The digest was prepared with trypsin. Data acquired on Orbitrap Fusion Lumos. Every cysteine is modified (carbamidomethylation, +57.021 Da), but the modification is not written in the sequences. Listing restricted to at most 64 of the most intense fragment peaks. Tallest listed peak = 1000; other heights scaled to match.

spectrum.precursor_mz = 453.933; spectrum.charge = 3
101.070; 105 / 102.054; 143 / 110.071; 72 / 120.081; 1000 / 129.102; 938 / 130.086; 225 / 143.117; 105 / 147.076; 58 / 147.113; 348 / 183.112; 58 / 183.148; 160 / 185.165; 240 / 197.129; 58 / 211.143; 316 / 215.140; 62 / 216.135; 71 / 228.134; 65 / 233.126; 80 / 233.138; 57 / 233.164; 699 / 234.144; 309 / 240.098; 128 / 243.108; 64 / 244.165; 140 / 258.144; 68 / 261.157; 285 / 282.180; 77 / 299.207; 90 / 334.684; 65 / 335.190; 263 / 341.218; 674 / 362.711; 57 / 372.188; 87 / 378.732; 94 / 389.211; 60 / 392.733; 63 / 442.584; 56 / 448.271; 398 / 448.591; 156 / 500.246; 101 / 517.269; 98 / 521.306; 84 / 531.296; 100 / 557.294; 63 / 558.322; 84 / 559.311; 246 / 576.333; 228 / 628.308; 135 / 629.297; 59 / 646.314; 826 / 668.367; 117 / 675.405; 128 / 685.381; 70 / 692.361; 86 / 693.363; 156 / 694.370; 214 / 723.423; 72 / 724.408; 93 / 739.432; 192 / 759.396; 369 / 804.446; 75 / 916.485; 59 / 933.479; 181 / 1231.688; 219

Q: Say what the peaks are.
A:
  147.113 y1 +K
  234.144 y2 +S
  335.190 y3 +T
  448.271 y4 +L
  576.333 y5 +Q
  675.405 y6 +V
  804.446 y7 +E
  933.479 y8 +E
  531.296 y9++ +K
  1231.688 y11 +GI
  299.207 b3 +KGI
  685.381 b6 +KEE
  392.733 b7++ +V
  129.102 y1-H2O
  130.086 y1-NH3
  216.135 y2-H2O
  558.322 y5-H2O
  559.311 y5-NH3
  282.180 b3-NH3
  668.367 b6-NH3
  334.684 b6-NH3++
  341.218 int VQL
  101.070 imm Q
  102.054 imm E

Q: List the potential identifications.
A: KGIKEEVQLTSK, very high, 99%

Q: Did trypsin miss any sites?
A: 2, after K1 and K4.

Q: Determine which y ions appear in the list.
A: y1, y2, y3, y4, y5, y6, y7, y8, y9 and y11.

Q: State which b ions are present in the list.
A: b3, b6 and b7.